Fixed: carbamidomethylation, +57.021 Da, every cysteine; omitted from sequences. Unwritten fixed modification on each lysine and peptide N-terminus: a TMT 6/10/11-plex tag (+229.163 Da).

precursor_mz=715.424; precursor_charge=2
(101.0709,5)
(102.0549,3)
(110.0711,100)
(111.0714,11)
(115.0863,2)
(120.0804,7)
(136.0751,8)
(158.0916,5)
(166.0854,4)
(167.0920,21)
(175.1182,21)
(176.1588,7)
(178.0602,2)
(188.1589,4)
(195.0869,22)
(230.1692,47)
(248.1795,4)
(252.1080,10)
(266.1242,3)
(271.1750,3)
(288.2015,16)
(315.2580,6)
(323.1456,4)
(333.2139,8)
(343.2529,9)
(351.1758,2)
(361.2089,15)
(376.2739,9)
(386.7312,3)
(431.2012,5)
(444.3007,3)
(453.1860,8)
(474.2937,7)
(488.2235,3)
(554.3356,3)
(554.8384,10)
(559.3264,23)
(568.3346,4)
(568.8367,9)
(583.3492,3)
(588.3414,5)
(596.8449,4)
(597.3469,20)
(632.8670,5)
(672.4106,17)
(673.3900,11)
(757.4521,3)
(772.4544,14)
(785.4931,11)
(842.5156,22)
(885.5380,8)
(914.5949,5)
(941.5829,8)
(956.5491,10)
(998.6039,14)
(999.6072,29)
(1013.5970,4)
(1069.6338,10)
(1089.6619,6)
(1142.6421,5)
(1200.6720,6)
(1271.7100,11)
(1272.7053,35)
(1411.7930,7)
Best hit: MIAQVIQEIR
P(correct): 99%
Modifications: only the fixed ones
Chemical formula: C60[13C]4H113N16[15N]O17S
Calculated monoisotopic mass: 1428.8326 Da
Intensity explained: 27%
Bonds covered: 8 of 9
Organism: Nematostella vectensis
Neutral mass: 1428.833 Da
Order not shown by the fragments: A3-Q4
Assigned peaks: 101.0709 imm Q, 102.0549 imm E, 158.0916 y1-NH3, 175.1182 y1, 230.1692 intact tag, 271.1750 y2-NH3, 288.2015 y2, 333.2139 a1, 361.2089 b1, 474.2937 b2, 673.3900 b4, 757.4521 y6, 772.4544 b5, 885.5380 b6, 956.5491 y8, 1013.5970 b7, 1069.6338 y9, 1142.6421 b8

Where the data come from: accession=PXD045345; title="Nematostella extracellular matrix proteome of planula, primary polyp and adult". Species: Nematostella vectensis. Recorded for this sample: material: decellularized mesoglea (extracellular matrix). Protein cleavage by trypsin. Recorded on Q Exactive.